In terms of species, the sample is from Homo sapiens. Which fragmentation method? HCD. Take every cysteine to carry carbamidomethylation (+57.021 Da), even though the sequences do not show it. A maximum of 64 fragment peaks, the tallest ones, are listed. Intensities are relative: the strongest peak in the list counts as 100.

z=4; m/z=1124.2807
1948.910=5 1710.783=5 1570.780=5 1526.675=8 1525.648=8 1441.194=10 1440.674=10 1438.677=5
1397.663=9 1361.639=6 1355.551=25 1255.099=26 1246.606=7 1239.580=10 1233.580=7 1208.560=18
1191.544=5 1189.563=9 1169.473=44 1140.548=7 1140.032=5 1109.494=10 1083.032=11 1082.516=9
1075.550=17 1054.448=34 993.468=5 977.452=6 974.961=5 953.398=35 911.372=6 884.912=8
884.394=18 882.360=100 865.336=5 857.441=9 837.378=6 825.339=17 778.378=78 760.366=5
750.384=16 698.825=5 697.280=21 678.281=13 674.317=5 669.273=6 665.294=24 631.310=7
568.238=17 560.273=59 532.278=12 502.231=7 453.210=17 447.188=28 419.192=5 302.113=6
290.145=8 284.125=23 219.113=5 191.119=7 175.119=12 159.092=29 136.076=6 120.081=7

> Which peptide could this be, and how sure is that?
1. AFPGEYIPTVFDNYSANVMVDSKPVNLGLWDTAGQEDYDR 99%

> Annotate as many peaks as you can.
175.119 = y1, 290.145 = y2, 453.210 = y3, 568.238 = y4, 697.280 = y5, 825.339 = y6, 882.360 = y7, 953.398 = y8, 1054.448 = y9, 1169.473 = y10, 1355.551 = y11, 678.281 = y11²⁺, 1525.648 = y13, 1948.910 = y17, 974.961 = y17²⁺, 1082.516 = y19²⁺, 1140.032 = y20²⁺, 760.366 = y20³⁺, 1189.563 = y21²⁺, 1255.099 = y22²⁺, 1361.639 = y24²⁺, 1440.674 = y26²⁺, 1239.580 = y33³⁺, 219.113 = b2, 502.231 = b5, 665.294 = b6, 778.378 = b7, 1075.550 = b10, 865.336 = y7-NH3, 669.273 = y11-H2O²⁺, 191.119 = a2, 750.384 = a7, 284.125 = internal PGE, 302.113 = internal WD, 447.188 = internal PGEY, 560.273 = internal PGEYI, 674.317 = internal PTVFDN, 120.081 = immonium F, 136.076 = immonium Y, 159.092 = immonium W

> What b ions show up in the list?
b2, b5, b6, b7 and b10.

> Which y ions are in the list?
y1, y2, y3, y4, y5, y6, y7, y8, y9, y10, y11, y13, y17, y19, y20, y21, y22, y24, y26 and y33.